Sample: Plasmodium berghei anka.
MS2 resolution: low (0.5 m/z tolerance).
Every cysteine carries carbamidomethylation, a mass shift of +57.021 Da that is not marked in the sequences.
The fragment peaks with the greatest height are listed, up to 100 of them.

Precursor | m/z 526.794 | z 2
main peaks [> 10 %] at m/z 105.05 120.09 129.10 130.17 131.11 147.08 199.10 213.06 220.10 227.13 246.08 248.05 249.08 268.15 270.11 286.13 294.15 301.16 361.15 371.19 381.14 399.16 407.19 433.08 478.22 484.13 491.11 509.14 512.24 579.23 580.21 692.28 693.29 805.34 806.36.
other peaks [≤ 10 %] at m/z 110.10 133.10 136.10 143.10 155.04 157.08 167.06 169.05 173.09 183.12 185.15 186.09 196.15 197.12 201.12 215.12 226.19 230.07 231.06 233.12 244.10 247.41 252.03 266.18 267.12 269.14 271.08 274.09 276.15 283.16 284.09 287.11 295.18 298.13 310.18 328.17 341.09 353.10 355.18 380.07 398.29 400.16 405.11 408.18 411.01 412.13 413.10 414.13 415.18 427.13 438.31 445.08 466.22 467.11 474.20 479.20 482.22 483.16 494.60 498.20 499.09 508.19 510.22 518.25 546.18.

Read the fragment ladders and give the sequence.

A precursor at m/z 526.794 with charge 2+ means a neutral mass of 1051.573 Da.

y ladder, read from the C-terminal end, beginning with water plus a proton (19.018):
y1 147.08: +128.06 = K/Q
y2 294.15: +147.07 = F
y3 407.19: +113.04 = L/I
y4 478.22: +71.03 = A
y5 579.23: +101.01 = T
y6 692.28: +113.05 = L/I
y7 805.34: +113.06 = L/I
From the final y ion to the whole peptide (MH+): 247.24 = a gap that may be C(+57.02) + S (this step gives no order)

b series | from N-terminus | start H+ (1.007):
b2 248.05: +247.04 = a gap that may be C(+57.02) + S (this step gives no order)
b3 361.15: +113.10 = L/I
b4 474.20: +113.05 = L/I

Reading, N- to C-terminus: [gap 247.04]LLTALF(K/Q) (unresolved stretches are given as masses). L = Leu or Ile.

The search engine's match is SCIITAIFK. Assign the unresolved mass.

- SC(+57.02): calculated 247.063, observed 247.04
The peptide's calculated mass is 1051.574 Da.

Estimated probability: 99%
Annotation: 805.34 is y7, 248.05 is b2, 692.28 is y6, 294.15 is y2, 579.23 is y5, 806.36 is y7+i, 693.29 is y6+i, 220.10 is a2, 407.19 is y3, 129.10 is y1-H2O, 361.15 is b3, 147.08 is y1, 478.22 is y4, 120.09 is imm(F), 580.21 is y5+i, 276.15 is y2-H2O, 479.20 is y4+i, 408.18 is y3+i, 474.20 is b4, 230.07 is b2-H2O